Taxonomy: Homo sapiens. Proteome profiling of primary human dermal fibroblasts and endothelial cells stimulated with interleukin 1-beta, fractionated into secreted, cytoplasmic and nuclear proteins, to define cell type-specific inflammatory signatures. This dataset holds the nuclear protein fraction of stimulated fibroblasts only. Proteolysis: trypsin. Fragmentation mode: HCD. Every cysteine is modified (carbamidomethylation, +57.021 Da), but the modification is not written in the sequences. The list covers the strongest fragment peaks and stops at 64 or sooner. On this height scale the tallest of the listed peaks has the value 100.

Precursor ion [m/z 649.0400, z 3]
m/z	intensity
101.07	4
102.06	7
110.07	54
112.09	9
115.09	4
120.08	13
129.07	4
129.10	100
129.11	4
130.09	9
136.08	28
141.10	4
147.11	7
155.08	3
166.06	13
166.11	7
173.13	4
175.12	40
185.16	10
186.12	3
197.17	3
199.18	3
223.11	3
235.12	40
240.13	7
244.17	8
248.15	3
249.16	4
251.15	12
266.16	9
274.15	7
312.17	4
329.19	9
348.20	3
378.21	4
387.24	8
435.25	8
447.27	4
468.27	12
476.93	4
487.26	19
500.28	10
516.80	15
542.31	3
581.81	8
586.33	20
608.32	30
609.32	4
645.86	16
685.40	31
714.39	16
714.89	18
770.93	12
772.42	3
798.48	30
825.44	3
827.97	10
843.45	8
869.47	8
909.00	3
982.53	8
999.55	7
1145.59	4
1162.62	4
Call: KYIIHKYPSLELERR (99%)
PTMs: none
Molecular formula: C90H145N25O23
Intensity explained: 35%
Species: Homo sapiens
Order taken from the database: Y2-I3, P8-E13
Peaks accounted for:
mz,ion
175.12,y_1
166.11,y_2++
999.55,y_8
500.28,y_8++
1162.62,y_9
581.81,y_9++
645.86,y_10++
714.39,y_11++
770.93,y_12++
909.00,y_14++
982.53,y_8-NH3
1145.59,y_9-NH3
274.15,b_2-H2O
387.24,b_3-H2O
542.31,internal-IHKY
102.06,imm E
110.07,imm H
112.09,imm R-NH3
129.11,imm R
136.08,imm Y
714.89,y_11++ 13C